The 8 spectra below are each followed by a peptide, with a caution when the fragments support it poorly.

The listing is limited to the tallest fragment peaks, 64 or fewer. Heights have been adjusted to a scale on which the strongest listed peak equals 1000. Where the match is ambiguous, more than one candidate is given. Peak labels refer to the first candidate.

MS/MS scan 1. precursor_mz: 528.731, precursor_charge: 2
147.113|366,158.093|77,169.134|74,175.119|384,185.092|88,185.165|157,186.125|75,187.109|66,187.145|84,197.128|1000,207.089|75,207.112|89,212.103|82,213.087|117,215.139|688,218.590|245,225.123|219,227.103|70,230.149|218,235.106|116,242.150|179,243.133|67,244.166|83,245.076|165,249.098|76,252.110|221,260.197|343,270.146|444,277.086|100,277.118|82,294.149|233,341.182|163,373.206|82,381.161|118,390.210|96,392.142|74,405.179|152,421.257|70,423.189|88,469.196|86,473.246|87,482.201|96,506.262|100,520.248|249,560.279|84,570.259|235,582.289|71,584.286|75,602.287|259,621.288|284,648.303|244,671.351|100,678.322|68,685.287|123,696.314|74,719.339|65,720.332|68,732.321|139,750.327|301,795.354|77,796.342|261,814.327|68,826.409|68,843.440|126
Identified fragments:
| m/z | ion |
|---|---|
| 147.113 | y1 +K |
| 294.149 | y2 +M(+15.99) |
| 423.189 | y3 +E |
| 570.259 | y4 +F |
| 685.287 | y5 +D |
| 814.327 | y6 +E |
| 243.133 | b2 +EL |
| 230.149 | y2-CH4SO |
| 277.118 | y2-NH3 |
| 405.179 | y3-H2O |
| 506.262 | y4-CH4SO |
| 621.288 | y5-CH4SO |
| 750.327 | y6-CH4SO |
| 225.123 | b2-H2O |
| 469.196 | b4-H2O |
| 215.139 | a2 |
| 392.142 | int EDF |
Candidates, best first:
1) ELEDFEM(+15.99)K - near certain
Modifications: oxidation on M7
Share of listed intensity explained: 32%

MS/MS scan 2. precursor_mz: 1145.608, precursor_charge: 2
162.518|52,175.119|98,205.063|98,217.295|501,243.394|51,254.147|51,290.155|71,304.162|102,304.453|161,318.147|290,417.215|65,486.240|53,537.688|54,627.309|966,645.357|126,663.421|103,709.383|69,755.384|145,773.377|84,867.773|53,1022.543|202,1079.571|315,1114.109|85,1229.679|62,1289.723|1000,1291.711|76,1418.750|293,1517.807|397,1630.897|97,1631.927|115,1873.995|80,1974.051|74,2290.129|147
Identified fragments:
| m/z | ion |
|---|---|
| 175.119 | y1 +R |
| 304.162 | y2 +E |
| 627.309 | y5 +PPE |
| 1022.543 | y9 |
| 1079.571 | y10 +G |
| 1289.723 | y12 +PL |
| 645.357 | y12²⁺ |
| 1418.750 | y13 +E |
| 1517.807 | y14 +V |
| 1630.897 | y15 +L |
| 1873.995 | y17 +DQ |
| 205.063 | b2 +M(+15.99)G |
| 318.147 | b3 +L |
| 417.215 | b4 +V |
| 773.377 | b7 +DQL |
| 254.147 | b3-CH4SO |
| 709.383 | b7-CH4SO |
| 755.384 | b7-H2O |
| 290.155 | a3 |
Candidates, best first:
1) M(+15.99)GLVDQLVEPLGPGLKPPEER - near certain
Modifications: oxidation on M1
Share of listed intensity explained: 74%

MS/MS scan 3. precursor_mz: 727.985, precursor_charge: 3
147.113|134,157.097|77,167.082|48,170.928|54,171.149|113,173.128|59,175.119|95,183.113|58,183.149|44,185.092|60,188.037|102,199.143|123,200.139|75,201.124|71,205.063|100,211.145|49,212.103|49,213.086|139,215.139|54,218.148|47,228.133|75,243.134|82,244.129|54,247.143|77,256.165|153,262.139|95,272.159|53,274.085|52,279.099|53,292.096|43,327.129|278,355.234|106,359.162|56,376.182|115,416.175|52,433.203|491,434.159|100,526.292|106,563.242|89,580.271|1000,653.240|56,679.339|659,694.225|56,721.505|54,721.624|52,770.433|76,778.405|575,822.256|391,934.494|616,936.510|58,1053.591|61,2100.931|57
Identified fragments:
| m/z | ion |
|---|---|
| 147.113 | y1 +K |
| 433.203 | y4 +NDG |
| 580.271 | y5 +F |
| 679.339 | y6 +V |
| 778.405 | y7 +V |
| 416.175 | y4-NH3 |
| 563.242 | y5-NH3 |
| 171.149 | int VV-CO |
| 199.143 | int VV |
| 215.139 | int TL |
| 247.143 | int VF |
Candidates, best first:
1) DM[+15.9949]EYC[+71.0371]ATLDGFAVVFNDGK - very likely

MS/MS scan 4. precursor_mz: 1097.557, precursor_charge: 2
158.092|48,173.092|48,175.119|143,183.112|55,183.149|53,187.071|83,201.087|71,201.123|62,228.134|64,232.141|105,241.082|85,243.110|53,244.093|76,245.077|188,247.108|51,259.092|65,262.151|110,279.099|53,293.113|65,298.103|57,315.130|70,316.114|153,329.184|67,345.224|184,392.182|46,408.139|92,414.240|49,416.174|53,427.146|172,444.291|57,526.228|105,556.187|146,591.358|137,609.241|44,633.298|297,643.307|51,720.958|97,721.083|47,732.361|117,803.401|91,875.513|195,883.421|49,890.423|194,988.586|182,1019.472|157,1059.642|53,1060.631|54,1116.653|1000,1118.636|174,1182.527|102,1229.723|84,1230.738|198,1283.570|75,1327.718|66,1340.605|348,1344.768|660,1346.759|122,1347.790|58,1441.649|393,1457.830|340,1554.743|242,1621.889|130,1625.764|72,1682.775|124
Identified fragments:
| m/z | ion |
|---|---|
| 175.119 | y1 +R |
| 232.141 | y2 +G |
| 345.224 | y3 +L |
| 444.291 | y4 +V |
| 591.358 | y5 +F |
| 875.513 | y8 +NGI |
| 988.586 | y9 +L |
| 1059.642 | y10 +A |
| 1116.653 | y11 +G |
| 1229.723 | y12 +I |
| 1344.768 | y13 +D |
| 1457.830 | y14 +I |
| 259.092 | b2 +EE |
| 158.092 | y1-NH3 |
| 1327.718 | y13-NH3 |
| 241.082 | b2-H2O |
| 427.146 | b4-H2O |
| 556.187 | b5-H2O |
| 173.092 | int EA-CO |
| 187.071 | int AD |
| 201.087 | int EA |
| 228.134 | int LN |
| 245.077 | int DE |
| 293.113 | int EY |
| 298.103 | int EAD-H2O |
| 316.114 | int EAD |
| 392.182 | int YID |
| 408.139 | int DEY |
Candidates, best first:
1) EEADEYIDIGALNGIFVLGR - near certain
Modifications: none
Share of listed intensity explained: 53%

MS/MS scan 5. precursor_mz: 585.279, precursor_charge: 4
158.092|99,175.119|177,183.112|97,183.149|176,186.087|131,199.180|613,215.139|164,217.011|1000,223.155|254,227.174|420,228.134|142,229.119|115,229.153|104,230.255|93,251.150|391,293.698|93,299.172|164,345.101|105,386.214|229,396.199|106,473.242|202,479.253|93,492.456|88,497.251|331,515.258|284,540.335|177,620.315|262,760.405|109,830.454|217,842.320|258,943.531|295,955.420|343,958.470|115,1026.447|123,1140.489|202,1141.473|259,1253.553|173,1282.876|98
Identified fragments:
| m/z | ion |
|---|---|
| 175.119 | y1 +R |
| 386.214 | y3 +PN |
| 473.242 | y4 +S |
| 497.251 | b4 |
| 158.092 | y1-NH3 |
Candidates, best first:
1) ENPRTPC[+71.0371]VQQDDPRASSPNR - toss-up

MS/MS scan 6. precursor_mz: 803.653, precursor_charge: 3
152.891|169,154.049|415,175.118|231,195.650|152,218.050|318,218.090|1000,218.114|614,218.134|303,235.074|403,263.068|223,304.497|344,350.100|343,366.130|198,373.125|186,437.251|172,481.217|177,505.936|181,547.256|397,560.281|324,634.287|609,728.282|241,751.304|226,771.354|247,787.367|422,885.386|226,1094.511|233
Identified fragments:
| m/z | ion |
|---|---|
| 175.118 | y1 +R |
| 547.256 | y7 |
| 634.287 | y8 +S |
| 771.354 | y9 +H |
| 885.386 | y10 +N |
| 235.074 | b2 +SM(+15.99) |
| 350.100 | b3 +D |
| 366.130 | int DSY |
Candidates, best first:
1) SM(+15.99)DSYLNQSYGM(+15.99)DNHSGGGGGSR - very likely
Modifications: oxidation on M2 and oxidation on M12
Share of listed intensity explained: 32%

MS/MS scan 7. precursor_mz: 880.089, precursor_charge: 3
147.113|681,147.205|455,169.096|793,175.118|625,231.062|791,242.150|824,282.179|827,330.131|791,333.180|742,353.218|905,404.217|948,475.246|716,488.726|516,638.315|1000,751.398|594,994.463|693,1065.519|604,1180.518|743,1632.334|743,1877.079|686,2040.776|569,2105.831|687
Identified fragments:
| m/z | ion |
|---|---|
| 147.113 | y1 +K |
| 333.180 | y3 +GE |
| 404.217 | y4 +A |
| 475.246 | y5 +A |
| 638.315 | y6 +Y |
| 751.398 | y7 +L |
| 1065.519 | y10 +AQD |
| 231.062 | b2 +DD |
| 330.131 | b3 +V |
| 169.096 | int PA |
| 242.150 | int LQ |
| 282.179 | int PAL |
| 353.218 | int PALA |
Candidates, best first:
1) DDVSSFVDPALALQDAQDLYAAGEK - very likely
Modifications: none
Share of listed intensity explained: 64%

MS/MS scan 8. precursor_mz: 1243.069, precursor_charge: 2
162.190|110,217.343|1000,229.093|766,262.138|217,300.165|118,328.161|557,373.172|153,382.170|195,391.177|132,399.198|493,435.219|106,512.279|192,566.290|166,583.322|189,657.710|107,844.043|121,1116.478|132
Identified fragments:
| m/z | ion |
|---|---|
| 262.138 | y2 +DK |
| 391.177 | y3 +E |
| 1116.478 | y9 |
| 229.093 | b2 +NN |
| 328.161 | b3 +V |
| 399.198 | b4 +A |
| 512.279 | b5 +I |
| 583.322 | b6 +A |
| 373.172 | y3-H2O |
| 382.170 | b4-NH3 |
| 566.290 | b6-NH3 |
| 300.165 | a3 |
| 435.219 | int AVTY |
Candidates, best first:
1) NNVAIAVTYNHDGSYSM(+15.99)QIEDK - very likely
Modifications: oxidation on M17
Share of listed intensity explained: 72%

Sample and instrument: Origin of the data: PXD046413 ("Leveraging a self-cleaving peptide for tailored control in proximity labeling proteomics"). Sample origin: Homo sapiens. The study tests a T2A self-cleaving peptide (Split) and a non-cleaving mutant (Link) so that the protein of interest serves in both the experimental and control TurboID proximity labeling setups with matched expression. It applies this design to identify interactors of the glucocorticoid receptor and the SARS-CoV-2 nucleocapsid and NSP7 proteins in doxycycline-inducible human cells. The digesting enzyme was trypsin. The spectra were recorded on Q Exactive HF. Fragments with a clear isotope pattern were recalculated as singly charged ions.